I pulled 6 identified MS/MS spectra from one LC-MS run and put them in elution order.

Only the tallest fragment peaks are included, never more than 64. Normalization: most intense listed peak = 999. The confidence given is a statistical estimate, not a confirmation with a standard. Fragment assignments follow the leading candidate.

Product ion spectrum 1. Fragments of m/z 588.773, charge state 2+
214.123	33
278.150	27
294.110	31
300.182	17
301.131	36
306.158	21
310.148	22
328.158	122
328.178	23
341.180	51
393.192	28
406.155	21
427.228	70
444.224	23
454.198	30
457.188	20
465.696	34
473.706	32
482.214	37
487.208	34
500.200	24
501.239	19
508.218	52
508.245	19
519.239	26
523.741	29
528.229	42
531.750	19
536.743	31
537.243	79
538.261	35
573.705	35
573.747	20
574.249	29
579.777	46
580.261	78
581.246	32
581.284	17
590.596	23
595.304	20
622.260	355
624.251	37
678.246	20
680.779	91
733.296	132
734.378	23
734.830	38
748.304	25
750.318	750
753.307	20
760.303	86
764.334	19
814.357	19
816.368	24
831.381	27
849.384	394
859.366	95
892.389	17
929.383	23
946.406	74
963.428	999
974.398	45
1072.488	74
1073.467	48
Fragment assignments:
  306.158 y2 +MR
  393.192 y3 +S
  508.218 y4 +D
  622.260 y5 +N
  750.318 y6 +Q
  849.384 y7 +V
  963.428 y8 +N
  482.214 y8++
  531.750 y9++ +V
  328.158 b3 +NVN
  427.228 b4 +V
  733.296 y6-NH3
  831.381 y7-H2O
  946.406 y8-NH3
  473.706 y8-NH3++
  310.148 b3-H2O
  538.261 b5-NH3
  580.261 p-NH3++
Ranked matches:
1. NVNVQNDSMR | 99%
Modifications: none | Chemical formula: C45H77N17O18S | Intensity explained: 67%

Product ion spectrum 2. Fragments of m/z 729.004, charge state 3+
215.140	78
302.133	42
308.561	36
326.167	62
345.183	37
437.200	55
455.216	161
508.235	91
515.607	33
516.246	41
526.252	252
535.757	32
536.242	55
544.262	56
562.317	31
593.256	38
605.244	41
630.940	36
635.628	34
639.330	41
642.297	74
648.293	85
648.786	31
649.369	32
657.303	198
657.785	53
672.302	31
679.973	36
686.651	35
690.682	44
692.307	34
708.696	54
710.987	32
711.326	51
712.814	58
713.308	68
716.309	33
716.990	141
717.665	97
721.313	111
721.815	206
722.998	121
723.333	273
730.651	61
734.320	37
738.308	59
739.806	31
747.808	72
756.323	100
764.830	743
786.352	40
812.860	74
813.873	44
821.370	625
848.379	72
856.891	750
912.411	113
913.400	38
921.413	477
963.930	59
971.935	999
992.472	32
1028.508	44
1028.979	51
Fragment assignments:
  786.352 y6
  593.256 y9++ +DFH
  721.313 y11++ +QQ
  764.830 y12++ +S
  821.370 y13++ +L
  856.891 y14++ +A
  921.413 y15++ +E
  971.935 y16++ +T
  648.293 y16+++
  544.262 b5
  812.860 y13-NH3++
  848.379 y14-NH3++
  912.411 y15-H2O++
  326.167 b3-H2O
  455.216 b4-H2O
  526.252 b5-H2O
  639.330 b6-H2O
  215.140 a2
  722.998 p-H2O+++
  302.133 TEA internal
  723.333 p-H2O+++ iso1
Ranked matches:
1. ELTEALSQQDFHEQNMHK | 99%
Modifications: none | Chemical formula: C92H141N27O33S | Intensity explained: 68%

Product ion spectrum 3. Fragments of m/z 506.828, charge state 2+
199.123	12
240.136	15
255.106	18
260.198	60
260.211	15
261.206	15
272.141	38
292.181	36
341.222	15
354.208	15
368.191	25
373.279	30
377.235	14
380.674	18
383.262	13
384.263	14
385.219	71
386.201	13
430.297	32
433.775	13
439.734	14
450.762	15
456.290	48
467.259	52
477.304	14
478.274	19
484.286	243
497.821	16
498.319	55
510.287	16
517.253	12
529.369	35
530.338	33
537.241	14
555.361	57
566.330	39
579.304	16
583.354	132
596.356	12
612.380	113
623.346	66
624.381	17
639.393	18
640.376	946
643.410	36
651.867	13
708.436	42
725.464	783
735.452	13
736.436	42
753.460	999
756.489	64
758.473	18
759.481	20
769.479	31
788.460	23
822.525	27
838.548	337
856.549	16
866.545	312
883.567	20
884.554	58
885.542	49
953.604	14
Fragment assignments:
  260.198 y2 +LK
  373.279 y3 +L
  430.297 y4 +G
  529.369 y5 +V
  856.549 y8 +DLV
  385.219 b3 +RDL
  484.286 b4 +V
  583.354 b5 +V
  292.181 b5++
  640.376 b6 +G
  753.460 b7 +L
  377.235 b7++
  866.545 b8 +L
  433.775 b8++
  255.106 b2-NH3
  368.191 b3-NH3
  467.259 b4-NH3
  566.330 b5-NH3
  623.346 b6-NH3
  735.452 b7-H2O
  736.436 b7-NH3
  456.290 a4
  555.361 a5
  612.380 a6
  725.464 a7
  838.548 a8
  497.821 p-H2O++
  498.319 p-NH3++
  383.262 VGLL internal
Ranked matches:
1. RDLVVGLLK | 99%
Modifications: none | Chemical formula: C46H85N13O12 | Intensity explained: 85%

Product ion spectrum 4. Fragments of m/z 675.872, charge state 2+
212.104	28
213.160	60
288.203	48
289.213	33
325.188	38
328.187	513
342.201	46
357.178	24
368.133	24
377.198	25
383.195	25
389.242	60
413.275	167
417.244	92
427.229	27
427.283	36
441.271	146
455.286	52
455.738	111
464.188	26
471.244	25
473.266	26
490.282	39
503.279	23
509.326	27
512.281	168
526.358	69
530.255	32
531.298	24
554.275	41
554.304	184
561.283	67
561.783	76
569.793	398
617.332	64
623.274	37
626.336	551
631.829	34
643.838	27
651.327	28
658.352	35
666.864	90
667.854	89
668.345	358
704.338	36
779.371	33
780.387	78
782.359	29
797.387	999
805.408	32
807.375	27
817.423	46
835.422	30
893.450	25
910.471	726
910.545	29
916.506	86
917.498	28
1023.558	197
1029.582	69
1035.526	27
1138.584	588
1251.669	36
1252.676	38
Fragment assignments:
  288.203 y2 +IR
  417.244 y3 +E
  554.304 y4 +H
  668.345 y5 +N
  797.387 y6 +E
  910.471 y7 +L
  455.738 y7++
  1023.558 y8 +L
  512.281 y8++
  1138.584 y9 +D
  569.793 y9++
  1251.669 y10 +L
  626.336 y10++
  213.160 b2 +VL
  328.187 b3 +D
  441.271 b4 +L
  651.327 y5-NH3
  779.371 y6-H2O
  893.450 y7-NH3
  503.279 y8-H2O++
  561.283 y9-NH3++
  617.332 y10-H2O++
  413.275 a4
  666.864 p-H2O++
  342.201 LDL internal
  357.178 LEN internal
  455.286 LDLL internal
  471.244 DLLE internal
  561.783 y9-NH3++ iso1
  1252.676 y10 iso1
Ranked matches:
1. VLDLLENHEIR | 99%
Modifications: none | Chemical formula: C59H99N17O19 | Intensity explained: 82%

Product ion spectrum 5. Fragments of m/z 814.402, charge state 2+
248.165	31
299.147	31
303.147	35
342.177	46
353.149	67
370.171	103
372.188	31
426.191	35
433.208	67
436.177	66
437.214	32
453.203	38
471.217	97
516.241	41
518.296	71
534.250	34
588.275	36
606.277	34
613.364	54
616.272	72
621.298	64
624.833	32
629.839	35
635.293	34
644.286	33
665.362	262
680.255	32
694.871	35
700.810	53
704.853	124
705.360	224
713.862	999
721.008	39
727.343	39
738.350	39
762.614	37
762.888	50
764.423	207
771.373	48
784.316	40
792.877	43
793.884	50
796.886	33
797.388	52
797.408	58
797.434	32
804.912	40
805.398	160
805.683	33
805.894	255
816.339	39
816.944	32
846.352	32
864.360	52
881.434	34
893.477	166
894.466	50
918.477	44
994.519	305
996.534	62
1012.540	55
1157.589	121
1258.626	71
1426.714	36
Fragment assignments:
  518.296 y4
  665.362 y5 +F
  764.423 y6 +V
  893.477 y7 +E
  994.519 y8 +T
  1157.589 y9 +Y
  1258.626 y10 +T
  1426.714 y12 +PA
  713.862 y12++
  370.171 b4
  471.217 b5 +T
  864.360 b8 +YTE
  621.298 y10-NH3++
  704.853 y12-H2O++
  705.360 y12-NH3++
  353.149 b4-NH3
  453.203 b5-H2O
  616.272 b6-H2O
  846.352 b8-H2O
  342.177 a4
  805.398 p-H2O++
  805.894 p-NH3++
  433.208 PATY internal
Ranked matches:
1. SNPATYTEVFTEIR | 99%
Modifications: none | Chemical formula: C72H110N18O25 | Intensity explained: 69%

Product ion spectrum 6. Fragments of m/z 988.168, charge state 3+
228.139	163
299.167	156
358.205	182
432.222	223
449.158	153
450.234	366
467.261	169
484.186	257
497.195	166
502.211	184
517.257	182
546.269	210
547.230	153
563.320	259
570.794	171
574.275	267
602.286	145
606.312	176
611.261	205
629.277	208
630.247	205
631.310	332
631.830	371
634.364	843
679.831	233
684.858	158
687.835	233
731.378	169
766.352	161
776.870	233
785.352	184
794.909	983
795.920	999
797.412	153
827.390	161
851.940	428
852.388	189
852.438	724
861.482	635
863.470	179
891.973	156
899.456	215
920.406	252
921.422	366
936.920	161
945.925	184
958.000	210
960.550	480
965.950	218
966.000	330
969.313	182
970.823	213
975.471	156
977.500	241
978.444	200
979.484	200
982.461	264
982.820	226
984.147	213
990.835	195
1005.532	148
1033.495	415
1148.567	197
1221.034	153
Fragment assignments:
  450.234 y4
  563.320 y5 +L
  634.364 y6 +A
  861.482 y8 +NI
  960.550 y9 +V
  794.909 y15++
  851.940 y16++ +N
  546.269 b5
  920.406 b9
  1033.495 b10 +I
  432.222 y4-H2O
  899.456 y17-H2O++
  299.167 AIN internal
  629.277 PSSEDL internal
  852.438 y16++ iso1
Ranked matches:
1. GPMFLSDTAININPSSEDLVNIALMTAK | 90%
Modifications: none | Chemical formula: C129H212N32O43S2 | Intensity explained: 37%

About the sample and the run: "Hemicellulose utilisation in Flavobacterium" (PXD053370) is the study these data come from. Species: Flavobacterium sp. F52. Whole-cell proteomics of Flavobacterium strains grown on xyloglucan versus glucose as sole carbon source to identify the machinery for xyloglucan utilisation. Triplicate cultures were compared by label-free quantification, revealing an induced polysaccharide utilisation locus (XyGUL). Recorded for this sample: material: whole cells; medium: minimal A medium with glucose. The protease here was trypsin. Instrument = Orbitrap Fusion.